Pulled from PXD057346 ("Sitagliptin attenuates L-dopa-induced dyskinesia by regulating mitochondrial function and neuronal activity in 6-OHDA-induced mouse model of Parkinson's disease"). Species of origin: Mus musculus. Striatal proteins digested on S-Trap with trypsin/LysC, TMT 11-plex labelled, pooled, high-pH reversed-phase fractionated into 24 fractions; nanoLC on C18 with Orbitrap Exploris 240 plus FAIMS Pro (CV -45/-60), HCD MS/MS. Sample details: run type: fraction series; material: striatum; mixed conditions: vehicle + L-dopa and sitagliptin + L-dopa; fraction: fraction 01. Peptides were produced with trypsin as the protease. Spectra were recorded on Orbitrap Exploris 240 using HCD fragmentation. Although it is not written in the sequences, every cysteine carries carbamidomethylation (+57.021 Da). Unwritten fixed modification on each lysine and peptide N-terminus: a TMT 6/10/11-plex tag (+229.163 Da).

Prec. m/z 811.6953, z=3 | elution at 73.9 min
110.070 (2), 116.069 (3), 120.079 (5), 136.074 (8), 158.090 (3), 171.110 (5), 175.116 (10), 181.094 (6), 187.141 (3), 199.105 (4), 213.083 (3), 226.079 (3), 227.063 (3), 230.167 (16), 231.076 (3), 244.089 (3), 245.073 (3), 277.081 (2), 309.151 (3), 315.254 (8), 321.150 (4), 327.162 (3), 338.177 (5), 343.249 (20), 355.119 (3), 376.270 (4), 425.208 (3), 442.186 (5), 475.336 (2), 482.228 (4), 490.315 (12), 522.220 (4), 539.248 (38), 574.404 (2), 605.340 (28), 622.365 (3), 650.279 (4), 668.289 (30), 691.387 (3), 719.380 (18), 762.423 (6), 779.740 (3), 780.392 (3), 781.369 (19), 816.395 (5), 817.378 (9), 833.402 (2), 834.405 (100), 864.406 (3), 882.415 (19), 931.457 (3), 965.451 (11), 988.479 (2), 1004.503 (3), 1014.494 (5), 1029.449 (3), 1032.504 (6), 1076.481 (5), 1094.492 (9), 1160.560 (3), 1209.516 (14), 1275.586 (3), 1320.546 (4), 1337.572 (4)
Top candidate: IFDNDPTQDEM[Oxidation]TLEGGSYR - 99%
Elemental formula: C100[13C]4H158N25[15N]O39S
Theoretical neutral mass: 2432.1005 Da
Matched intensity: 90%
Bonds covered: 18 of 18
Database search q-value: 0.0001
Peak assignments: y1+ +R 175.116, y2+ +Y 338.177, y3+ +S 425.208, y4+ +G 482.228, y5+ +G 539.248, y6+ +E 668.289, y7+ +L 781.369, y8+ +T 882.415, y9+ +M[Oxidation] 1029.449, b1+ +I 343.249, b2+ +F 490.315, b3+ +D 605.340, b4+ +N 719.380, b5+ +D 834.405, b6+ +P 931.457, b7+ +T 1032.504, b8+ +Q 1160.560, b9+ +D 1275.586, y1-NH3+ 158.090, y2-NH3+ 321.150, y5-NH3+ 522.220, y6-H2O+ 650.279, y8-H2O+ 864.406, y9-CH4SO+ 965.451, y10-CH4SO+ 1094.492, y11-CH4SO+ 1209.516, y12-CH4SO+ 1337.572, b5-H2O+ 816.395, b5-NH3+ 817.378, b7-H2O+ 1014.494, a1+ 315.254, a4+ 691.387, a7+ 1004.503, int PT-CO 171.110, int PT-H2O 181.094, int PT 199.105, int DP 213.083, int DE-H2O 227.063, int QD 244.089, int DE 245.073, int EM[Oxidation] 277.081, int PTQ-H2O 309.151, int PTQ 327.162, int DPTQ 442.186, imm. F 120.079, imm. Y 136.074, tag ion 230.167